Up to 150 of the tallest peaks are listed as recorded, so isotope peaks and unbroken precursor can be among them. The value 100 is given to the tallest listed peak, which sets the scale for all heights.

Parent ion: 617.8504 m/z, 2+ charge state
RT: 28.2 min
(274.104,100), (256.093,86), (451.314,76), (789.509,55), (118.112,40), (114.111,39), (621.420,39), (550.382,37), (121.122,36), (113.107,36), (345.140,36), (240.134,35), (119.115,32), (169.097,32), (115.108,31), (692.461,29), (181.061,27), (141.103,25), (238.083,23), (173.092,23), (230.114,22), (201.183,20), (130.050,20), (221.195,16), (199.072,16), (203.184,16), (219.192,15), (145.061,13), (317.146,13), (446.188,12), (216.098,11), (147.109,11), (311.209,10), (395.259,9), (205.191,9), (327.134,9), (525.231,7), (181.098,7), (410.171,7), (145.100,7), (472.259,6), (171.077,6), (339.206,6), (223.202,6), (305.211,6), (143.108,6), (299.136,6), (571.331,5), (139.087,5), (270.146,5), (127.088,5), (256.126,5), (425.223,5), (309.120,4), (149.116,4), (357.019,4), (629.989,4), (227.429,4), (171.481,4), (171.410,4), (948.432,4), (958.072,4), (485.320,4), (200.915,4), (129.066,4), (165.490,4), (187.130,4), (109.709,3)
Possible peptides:
  [Acetyl]-SSGATPAAVK[iTRAQ8plex] | 99%
Modified residues: acetylation on the N-terminus and an iTRAQ 8-plex tag on K10
Calculated monoisotopic mass: 1233.6872 Da
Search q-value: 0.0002
Source protein: S-methyl-5'-thioadenosine phosphorylase (MTAP, A0A452EN12)
Residues: 2-11
Measured neutral mass: 1233.686 Da
Assignments:
451.314 → y1
550.382 → y2
621.420 → y3
692.461 → y4
789.509 → y5
395.259 → y5++
130.050 → b1
274.104 → b3
345.140 → b4
446.188 → b5
199.072 → b2-H2O
256.093 → b3-H2O
327.134 → b4-H2O
525.231 → b6-H2O
317.146 → a4
129.066 → internal-GA
141.103 → internal-PA-CO
145.061 → internal-SG
169.097 → internal-PA
173.092 → internal-AT
216.098 → internal-SGA
230.114 → internal-GAT
240.134 → internal-PAA
270.146 → internal-ATP
305.211 → whole tag
113.107 → tag reporter
114.111 → tag reporter
115.108 → tag reporter
118.112 → tag reporter
119.115 → tag reporter
121.122 → tag reporter

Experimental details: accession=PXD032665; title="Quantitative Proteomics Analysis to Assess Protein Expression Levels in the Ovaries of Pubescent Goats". The sample is from Capra hircus. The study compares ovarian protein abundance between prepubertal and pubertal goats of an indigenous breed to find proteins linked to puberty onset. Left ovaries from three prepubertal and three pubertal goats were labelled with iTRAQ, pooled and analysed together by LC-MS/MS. Experimental condition: strain: Anhui white goat; material: ovary; itraq mix: prepubertal and pubertal ovaries. For digestion, trypsin was used. MS/MS acquired on Q Exactive HF.